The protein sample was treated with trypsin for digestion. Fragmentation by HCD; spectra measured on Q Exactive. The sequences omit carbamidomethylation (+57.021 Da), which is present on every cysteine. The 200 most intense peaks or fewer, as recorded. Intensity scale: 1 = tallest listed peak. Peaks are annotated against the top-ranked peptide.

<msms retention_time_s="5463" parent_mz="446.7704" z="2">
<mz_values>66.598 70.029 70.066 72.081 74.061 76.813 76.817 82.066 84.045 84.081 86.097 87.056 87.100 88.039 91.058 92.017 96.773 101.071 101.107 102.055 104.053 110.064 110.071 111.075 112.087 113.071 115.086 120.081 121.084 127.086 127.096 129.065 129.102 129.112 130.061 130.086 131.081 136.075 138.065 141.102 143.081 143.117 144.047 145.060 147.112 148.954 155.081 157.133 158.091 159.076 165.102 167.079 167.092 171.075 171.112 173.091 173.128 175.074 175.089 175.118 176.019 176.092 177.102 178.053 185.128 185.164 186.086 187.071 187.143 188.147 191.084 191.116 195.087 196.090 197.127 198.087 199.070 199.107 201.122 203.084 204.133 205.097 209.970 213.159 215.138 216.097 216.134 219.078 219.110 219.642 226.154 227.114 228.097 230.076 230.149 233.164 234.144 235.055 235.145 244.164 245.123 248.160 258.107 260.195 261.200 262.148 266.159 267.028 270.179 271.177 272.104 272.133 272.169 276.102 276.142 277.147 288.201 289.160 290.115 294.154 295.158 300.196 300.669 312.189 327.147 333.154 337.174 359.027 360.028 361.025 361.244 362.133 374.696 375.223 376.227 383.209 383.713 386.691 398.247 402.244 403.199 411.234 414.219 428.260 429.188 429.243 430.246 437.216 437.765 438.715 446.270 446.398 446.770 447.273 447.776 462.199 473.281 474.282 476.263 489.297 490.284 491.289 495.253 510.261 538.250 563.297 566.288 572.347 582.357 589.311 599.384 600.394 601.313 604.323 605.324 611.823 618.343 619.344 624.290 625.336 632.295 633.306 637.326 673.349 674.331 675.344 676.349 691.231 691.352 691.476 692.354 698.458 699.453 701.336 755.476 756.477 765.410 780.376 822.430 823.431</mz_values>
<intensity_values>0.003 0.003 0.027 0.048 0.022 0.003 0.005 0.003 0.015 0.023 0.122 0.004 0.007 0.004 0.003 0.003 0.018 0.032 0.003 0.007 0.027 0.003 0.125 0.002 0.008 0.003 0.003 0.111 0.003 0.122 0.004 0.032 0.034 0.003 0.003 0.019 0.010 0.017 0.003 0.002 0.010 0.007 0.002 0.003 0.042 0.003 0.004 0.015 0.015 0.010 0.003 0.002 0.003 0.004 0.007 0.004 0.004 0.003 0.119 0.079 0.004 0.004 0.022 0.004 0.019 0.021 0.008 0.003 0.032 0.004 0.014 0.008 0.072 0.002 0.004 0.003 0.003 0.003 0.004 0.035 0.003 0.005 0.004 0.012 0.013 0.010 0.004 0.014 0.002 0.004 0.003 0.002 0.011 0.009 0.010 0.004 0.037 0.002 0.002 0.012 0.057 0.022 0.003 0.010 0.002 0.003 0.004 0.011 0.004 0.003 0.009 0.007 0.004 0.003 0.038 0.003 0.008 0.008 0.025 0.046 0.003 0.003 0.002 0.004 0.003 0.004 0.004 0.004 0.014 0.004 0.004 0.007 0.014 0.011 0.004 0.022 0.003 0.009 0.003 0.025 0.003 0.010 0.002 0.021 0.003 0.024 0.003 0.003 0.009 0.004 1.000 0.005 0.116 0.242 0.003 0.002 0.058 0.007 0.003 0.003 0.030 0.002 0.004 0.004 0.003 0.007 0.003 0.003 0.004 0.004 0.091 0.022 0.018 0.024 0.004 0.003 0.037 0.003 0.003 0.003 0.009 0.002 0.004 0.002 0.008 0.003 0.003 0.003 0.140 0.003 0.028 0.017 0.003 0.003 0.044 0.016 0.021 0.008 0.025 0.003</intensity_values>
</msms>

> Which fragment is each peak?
[(70.066, "Imm-P"), (72.081, "Imm-V"), (74.061, "Imm-T"), (86.097, "Imm-L/I"), (87.100, "Imm-L/I 13C"), (110.071, "Imm-H"), (111.075, "Imm-H 13C"), (112.087, "Imm-R-17"), (129.112, "Imm-R"), (158.091, "y1-17"), (167.092, "a2"), (175.118, "y1"), (195.087, "b2"), (196.090, "b2 13C"), (266.159, "a3"), (271.177, "y2-17"), (276.142, "b3-18"), (277.147, "b3-18 13C"), (288.201, "y2"), (294.154, "b3"), (295.158, "b3 13C"), (300.196, "y5^2+"), (312.189, "int(PLT)"), (437.765, "parent-18^2+"), (446.770, "parent^2+"), (582.357, "y5-17"), (599.384, "y5"), (698.458, "y6"), (755.476, "y7"), (756.477, "y7 13C")]

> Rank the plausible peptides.
HGVPLTLR
Assignment confidence: 0.95

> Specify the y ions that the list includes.
y1, y2, y5, y6 and y7.

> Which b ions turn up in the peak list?
b2 and b3.

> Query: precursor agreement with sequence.
The mass error is -3.1 ppm, as the calculated m/z is 446.7718.

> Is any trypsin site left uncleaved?
Missed sites: 0.